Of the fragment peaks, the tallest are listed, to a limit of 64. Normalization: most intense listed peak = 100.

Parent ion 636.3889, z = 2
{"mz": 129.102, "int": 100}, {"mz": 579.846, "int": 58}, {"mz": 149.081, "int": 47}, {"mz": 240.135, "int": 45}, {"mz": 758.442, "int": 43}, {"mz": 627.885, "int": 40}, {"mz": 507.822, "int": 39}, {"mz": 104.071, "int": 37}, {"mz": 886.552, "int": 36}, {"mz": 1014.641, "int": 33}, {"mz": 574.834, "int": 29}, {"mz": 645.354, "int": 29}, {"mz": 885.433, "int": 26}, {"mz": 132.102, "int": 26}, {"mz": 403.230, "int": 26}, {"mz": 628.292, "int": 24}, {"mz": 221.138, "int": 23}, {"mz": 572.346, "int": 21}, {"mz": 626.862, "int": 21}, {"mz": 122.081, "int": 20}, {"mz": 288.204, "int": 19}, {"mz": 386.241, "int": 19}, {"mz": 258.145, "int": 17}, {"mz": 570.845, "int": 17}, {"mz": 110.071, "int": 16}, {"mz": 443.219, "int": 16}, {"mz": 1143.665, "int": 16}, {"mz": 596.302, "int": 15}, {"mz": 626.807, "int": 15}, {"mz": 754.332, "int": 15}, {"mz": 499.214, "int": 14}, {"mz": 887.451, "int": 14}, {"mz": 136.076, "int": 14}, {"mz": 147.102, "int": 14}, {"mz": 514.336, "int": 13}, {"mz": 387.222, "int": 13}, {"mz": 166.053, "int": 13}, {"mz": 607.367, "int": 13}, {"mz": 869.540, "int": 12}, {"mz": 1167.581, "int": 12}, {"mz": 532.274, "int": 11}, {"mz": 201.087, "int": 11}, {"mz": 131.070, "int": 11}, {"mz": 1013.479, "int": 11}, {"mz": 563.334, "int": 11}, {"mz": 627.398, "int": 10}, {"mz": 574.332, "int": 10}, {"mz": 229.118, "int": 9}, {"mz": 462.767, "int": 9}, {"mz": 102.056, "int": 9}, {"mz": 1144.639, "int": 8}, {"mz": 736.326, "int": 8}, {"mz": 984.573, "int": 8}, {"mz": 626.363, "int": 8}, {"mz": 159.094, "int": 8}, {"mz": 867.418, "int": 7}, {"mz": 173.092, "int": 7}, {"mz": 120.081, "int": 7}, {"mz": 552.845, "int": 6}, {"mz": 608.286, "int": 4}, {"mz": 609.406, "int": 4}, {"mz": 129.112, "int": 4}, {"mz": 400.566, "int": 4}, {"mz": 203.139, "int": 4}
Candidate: KEKKLLEDRI
Est. probability: 99%
Modifications: none; Formula: C56H102N16O17; Calculated monoisotopic mass: 1270.7609 Da; Matched intensity: 38%; Backbone bonds with an ion: 9 of 9; From protein: Myosin-9 (MYH9, P35579); Residues: 992-1001; Species: Homo sapiens; Residues the ladder does not order: none
Peak assignments: 240.14 = b2-H2O; 758.44 = y6; 627.89 = p-NH3++; 507.82 = y8++; 1014.64 = y8; 645.35 = y5; 132.10 = y1; 403.23 = y3; 572.35 = y9++; 288.20 = y2; 386.24 = b3; 258.15 = b2; 570.85 = b9++; 1143.67 = y9; 514.34 = b4; 869.54 = b7; 532.27 = y4; 563.33 = y9-H2O++; 102.06 = immonium E; 984.57 = b8; 609.41 = b5-H2O

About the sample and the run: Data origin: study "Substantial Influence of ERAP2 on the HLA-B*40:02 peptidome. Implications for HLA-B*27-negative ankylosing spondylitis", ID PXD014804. The biological source of the sample is Homo sapiens. Experimental condition: strain: HMy2.C1R transfected with HLA-B*40:02; material: B lymphoblastoid cells; extract: HLA class I-bound peptides (W6/32 immunoaffinity, acid elution). The peptides were not produced by a protease digestion step. Setup: Q Exactive, HCD.